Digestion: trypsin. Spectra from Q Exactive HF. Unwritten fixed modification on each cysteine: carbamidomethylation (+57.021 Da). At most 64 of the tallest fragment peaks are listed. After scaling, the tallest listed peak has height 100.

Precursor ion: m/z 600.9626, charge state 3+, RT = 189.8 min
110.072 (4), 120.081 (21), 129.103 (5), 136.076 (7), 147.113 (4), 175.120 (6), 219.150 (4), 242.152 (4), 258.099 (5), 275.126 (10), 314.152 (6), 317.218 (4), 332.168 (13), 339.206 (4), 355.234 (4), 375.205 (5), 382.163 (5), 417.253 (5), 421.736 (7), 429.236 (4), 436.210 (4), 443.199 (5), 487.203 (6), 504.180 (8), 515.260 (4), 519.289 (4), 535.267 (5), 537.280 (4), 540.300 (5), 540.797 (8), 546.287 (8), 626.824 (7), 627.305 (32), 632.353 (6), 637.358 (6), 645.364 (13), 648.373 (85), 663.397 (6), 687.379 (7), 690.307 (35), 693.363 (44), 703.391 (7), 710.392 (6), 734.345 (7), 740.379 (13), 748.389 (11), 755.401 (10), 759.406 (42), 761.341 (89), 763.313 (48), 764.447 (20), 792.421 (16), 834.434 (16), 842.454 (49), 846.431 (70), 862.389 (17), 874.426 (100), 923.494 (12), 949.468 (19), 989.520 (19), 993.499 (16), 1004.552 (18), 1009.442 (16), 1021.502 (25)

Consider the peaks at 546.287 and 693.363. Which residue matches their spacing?
Measured gap 147.076 versus residue mass 147.068: a match to phenylalanine (F).

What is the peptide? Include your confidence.
HHPDFEVFVFDVGQK
Probability: 0.99
Alternatives: -

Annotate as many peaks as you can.
110.072 (Imm-H) | 120.081 (Imm-F) | 129.103 (y1-H2O) | 147.113 (y1) | 275.126 (b2) | 382.163 (b6²⁺) | 487.203 (b4) | 546.287 (y5) | 693.363 (y6) | 763.313 (b6) | 792.421 (y7) | 862.389 (b7) | 1009.442 (b8)
Probable second peptide in the scan: FRCPEALFQPSFLGK (3+, m/z 599.64): 317.218 (y3) | 648.373 (y6) | 690.307 (b5) | 761.341 (b6) | 874.426 (b7) | 923.494 (y8)